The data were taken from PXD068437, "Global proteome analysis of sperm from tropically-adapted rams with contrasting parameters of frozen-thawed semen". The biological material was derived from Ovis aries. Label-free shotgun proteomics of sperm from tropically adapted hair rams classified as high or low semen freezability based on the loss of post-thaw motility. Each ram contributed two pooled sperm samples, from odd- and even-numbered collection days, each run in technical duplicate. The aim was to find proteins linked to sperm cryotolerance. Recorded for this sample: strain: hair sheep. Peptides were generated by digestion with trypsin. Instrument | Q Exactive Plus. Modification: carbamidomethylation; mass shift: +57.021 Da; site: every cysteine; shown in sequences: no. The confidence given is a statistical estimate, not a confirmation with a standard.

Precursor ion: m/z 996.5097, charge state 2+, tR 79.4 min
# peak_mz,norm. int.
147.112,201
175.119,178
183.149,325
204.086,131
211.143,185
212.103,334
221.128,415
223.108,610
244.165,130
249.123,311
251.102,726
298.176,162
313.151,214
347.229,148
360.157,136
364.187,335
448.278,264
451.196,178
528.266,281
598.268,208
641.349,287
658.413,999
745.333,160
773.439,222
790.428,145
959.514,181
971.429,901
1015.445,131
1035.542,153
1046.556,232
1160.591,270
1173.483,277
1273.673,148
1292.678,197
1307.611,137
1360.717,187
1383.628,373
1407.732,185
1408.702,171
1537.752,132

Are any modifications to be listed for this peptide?
No.

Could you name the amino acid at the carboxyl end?
Lysine, written K.

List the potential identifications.
TFAPNTSLNSWDPITSLK (99%)

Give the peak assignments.
147.112 (y1) | 347.229 (y3) | 448.278 (y4) | 658.413 (y6) | 773.439 (y7) | 959.514 (y8) | 1046.556 (y9) | 1160.591 (y10) | 1273.673 (y11) | 1360.717 (y12) | 249.123 (b2) | 221.128 (a2) | 313.151 (internal-PNT)

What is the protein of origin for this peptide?
Uncharacterized protein (JEQ12_015604, A0A836D3Q6), residues 392 to 409; it is shared, with other genes numbering 1.

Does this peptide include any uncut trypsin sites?
There are none.